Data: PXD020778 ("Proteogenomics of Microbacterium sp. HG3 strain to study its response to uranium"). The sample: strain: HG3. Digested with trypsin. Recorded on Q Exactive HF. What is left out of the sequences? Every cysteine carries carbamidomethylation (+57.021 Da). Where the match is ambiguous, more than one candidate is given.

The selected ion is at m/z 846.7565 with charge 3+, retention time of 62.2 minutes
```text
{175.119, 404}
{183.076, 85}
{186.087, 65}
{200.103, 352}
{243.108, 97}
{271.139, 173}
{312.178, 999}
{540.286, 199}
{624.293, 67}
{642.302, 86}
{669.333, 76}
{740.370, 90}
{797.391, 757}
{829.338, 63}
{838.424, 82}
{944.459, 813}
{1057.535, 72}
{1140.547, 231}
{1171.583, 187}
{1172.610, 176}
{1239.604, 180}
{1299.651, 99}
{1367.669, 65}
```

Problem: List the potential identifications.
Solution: AQAFSHPVSTGGVGANLFGAELDHR (0.99)

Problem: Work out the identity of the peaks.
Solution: 175.119: y1; 183.076: b2-NH3; 186.087: int(AN); 200.103: b2; 243.108: int(GAN); 271.139: b3; 312.178: y2; 540.286: y4; 624.293: b6-H2O; 642.302: b6; 669.333: y5; 740.370: y6; 797.391: y7; 838.424: b8; 944.459: y8; 1057.535: y9; 1140.547: b12; 1171.583: y10; 1239.604: b13; 1299.651: y12; 1367.669: b15

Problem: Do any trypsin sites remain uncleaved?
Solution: Zero.

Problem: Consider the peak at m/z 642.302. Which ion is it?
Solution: The ion observed at m/z 642.302 is b6. It represents the first 6 residues (AQAFSH), charge 1+.

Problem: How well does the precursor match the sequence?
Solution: Calculation gives m/z 846.7543, hence an error of +2.6 ppm.